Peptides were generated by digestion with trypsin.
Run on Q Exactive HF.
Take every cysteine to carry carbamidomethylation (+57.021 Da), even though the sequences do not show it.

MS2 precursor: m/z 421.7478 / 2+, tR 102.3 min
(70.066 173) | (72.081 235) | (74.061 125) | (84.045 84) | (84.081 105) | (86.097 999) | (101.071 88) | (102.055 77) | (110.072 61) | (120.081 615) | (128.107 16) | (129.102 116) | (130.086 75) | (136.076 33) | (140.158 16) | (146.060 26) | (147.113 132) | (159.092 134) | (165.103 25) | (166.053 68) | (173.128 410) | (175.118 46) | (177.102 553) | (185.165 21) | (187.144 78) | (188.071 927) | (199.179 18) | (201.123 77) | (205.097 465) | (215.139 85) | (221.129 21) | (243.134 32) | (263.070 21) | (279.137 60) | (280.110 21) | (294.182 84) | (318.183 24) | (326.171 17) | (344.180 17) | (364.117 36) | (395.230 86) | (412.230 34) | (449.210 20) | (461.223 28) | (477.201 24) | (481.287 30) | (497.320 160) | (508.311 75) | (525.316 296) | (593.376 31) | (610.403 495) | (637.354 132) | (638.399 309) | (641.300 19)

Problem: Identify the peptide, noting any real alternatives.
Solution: GFLLHQK
Certainty: strong
Competing matches: none

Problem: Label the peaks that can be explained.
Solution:
86.097  Imm-L/I
120.081  Imm-F
177.102  a2
205.097  b2
638.399  y5
525.316  y4
147.113  y1
129.102  y1-H2O
84.081  Imm-K-NH3
101.071  Imm-Q
84.045  Imm-Q-NH3
130.086  y1-NH3
110.072  Imm-H
412.230  y3
318.183  b3